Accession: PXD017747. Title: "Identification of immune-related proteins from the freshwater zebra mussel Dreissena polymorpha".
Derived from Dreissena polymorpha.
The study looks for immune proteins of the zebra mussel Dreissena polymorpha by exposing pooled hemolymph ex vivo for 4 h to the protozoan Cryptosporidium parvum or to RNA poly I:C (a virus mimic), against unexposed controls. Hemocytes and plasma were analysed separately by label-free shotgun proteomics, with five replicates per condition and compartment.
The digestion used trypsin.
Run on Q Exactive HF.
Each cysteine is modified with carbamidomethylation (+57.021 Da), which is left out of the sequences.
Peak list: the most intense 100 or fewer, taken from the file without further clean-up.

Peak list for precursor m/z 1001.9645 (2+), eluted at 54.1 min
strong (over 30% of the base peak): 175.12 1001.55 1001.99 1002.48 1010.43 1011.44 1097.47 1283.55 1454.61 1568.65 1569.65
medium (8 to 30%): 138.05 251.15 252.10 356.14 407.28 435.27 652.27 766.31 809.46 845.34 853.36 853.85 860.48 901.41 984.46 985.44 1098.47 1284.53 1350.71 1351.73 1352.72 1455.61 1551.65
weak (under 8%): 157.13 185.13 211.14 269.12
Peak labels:
175.12 y1+ +R
652.27 y5+
766.31 y6+ +N
1010.43 y8+ +PF
1097.47 y9+ +S
1283.55 y10+ +W
1454.61 y12+ +GN
1568.65 y13+ +N
853.36 y14++ +H
185.13 b2+ +LA
435.27 b4+ +LH
1551.65 y13-NH3+
157.13 a2+
407.28 a4+
251.15 LH internal
853.85 y14++ M+1
1011.44 y8+ M+1
1098.47 y9+ M+1
1455.61 y12+ M+1
1569.65 y13+ M+1
Peptide: LALHNGNWSPFNSETCR (99%)
Modified residues: only the fixed ones; Molecular formula: C86H127N27O27S; Calculated monoisotopic mass: 2001.9115 Da; Matched intensity: 62%; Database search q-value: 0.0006; Source protein: Peflin (DPMN_024587, A0A9D4LMS8); Residues: 155-171; Neutral mass: 2001.914 Da